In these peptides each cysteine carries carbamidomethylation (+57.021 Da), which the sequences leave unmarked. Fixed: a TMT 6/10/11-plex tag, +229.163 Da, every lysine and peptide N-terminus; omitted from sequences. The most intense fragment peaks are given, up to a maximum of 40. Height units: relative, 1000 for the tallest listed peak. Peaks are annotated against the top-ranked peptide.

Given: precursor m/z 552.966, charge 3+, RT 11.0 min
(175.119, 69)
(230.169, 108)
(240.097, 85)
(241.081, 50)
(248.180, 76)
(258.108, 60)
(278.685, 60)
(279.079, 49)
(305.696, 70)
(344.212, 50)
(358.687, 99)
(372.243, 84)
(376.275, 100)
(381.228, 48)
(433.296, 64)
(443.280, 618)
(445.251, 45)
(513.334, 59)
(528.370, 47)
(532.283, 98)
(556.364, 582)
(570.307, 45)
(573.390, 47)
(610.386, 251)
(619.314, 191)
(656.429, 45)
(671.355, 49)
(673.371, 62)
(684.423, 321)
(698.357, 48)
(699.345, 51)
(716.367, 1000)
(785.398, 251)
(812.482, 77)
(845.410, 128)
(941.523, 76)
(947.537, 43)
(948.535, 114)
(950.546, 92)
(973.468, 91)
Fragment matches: 716.367 is y7, 443.280 is b3, 556.364 is b4, 684.423 is b5, 619.314 is y6, 845.410 is y8, 230.169 is cleaved tag, 358.687 is y7++, 532.283 is y5, 973.468 is y9, 240.097 is QE-H2O internal, 372.243 is b2, 812.482 is b6, 941.523 is b7, 175.119 is y1, 258.108 is QE internal, 699.345 is y7-NH3, 698.357 is y7-H2O, 528.370 is a4, 656.429 is a5, 445.251 is y4
Putative peptide: AAALQQEPSSAAQR, 99%
Modified residues: only the fixed ones | Theoretical neutral mass: 1655.8794 Da | Explained intensity: 71% | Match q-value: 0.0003 | Taxon: Chaetomium thermophilum
Another precursor seems to contribute: NPETNPYPHK (3+, m/z 552.30): 376.275 is y1, 513.334 is y2, 570.307 is b3, 610.386 is y3, 671.355 is b4, 785.398 is b5

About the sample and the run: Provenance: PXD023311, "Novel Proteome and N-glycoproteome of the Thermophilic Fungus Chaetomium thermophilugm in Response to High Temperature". The sample derives from Thermochaetoides thermophila. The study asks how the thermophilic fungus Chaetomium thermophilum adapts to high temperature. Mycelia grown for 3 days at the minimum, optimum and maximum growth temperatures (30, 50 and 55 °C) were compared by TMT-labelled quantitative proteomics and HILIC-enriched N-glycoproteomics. Proteolysis: trypsin. Spectra were recorded on Q Exactive Plus using HCD fragmentation.